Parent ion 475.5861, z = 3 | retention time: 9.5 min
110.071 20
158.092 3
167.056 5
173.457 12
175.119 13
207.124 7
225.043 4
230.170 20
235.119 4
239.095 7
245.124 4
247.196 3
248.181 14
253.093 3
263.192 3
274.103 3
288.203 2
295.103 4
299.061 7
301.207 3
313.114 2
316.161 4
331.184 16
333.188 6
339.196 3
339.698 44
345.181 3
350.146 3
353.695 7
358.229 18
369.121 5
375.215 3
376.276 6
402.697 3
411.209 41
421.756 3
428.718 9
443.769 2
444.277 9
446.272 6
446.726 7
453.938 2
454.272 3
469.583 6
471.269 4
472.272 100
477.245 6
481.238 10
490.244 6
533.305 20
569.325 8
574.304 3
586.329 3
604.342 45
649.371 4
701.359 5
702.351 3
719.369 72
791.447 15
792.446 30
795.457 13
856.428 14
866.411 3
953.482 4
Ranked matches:
1. (tmt)-QNPHDASLASR (confidence 99%)
Calculated mass: 1423.7371 Da
Mass error: -0.4 ppm
Explained intensity: 68%
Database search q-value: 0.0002
Protein: Tetratricopeptide repeat protein 21A (TTC21A, Q8NDW8)
Location: 757-767
Species: Homo sapiens
Measured neutral mass: 1423.736 Da
Explained peaks: [(175.119, "y(1)"), (333.188, "y(3)"), (446.272, "y(4)"), (533.305, "y(5)"), (604.342, "y(6)"), (719.369, "y(7)"), (856.428, "y(8)"), (428.718, "y(8)++"), (953.482, "y(9)"), (477.245, "y(9)++"), (358.229, "b(1)"), (472.272, "b(2)"), (569.325, "b(3)"), (353.695, "b(4)++"), (411.209, "b(5)++"), (446.726, "b(6)++"), (490.244, "b(7)++"), (158.092, "y(1)-NH3"), (245.124, "y(2)-NH3"), (316.161, "y(3)-NH3"), (586.329, "y(6)-H2O"), (701.359, "y(7)-H2O"), (345.181, "b(4)-NH3++"), (402.697, "b(5)-NH3++"), (481.238, "b(7)-H2O++"), (444.277, "a(2)"), (469.583, "parent-H2O+++"), (207.124, "int PH-CO"), (235.119, "int PH"), (253.093, "int HD"), (274.103, "int DAS"), (350.146, "int PHD"), (110.071, "H immonium"), (230.170, "intact tag")]

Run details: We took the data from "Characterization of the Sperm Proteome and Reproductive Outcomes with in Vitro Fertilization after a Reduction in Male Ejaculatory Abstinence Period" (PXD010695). organism=Homo sapiens. The study asks why semen from a short ejaculatory abstinence gives better sperm quality and IVF outcomes. Normal men gave a semen sample after 3–7 days of abstinence and a second one after 1–3 hours, and sperm proteomes and protein lysine modifications were compared between the two abstinence periods. Sample conditions: material: sperm from semen; clinical group: normal. Digested with trypsin. Spectra from Orbitrap Fusion, fragmentation method HCD.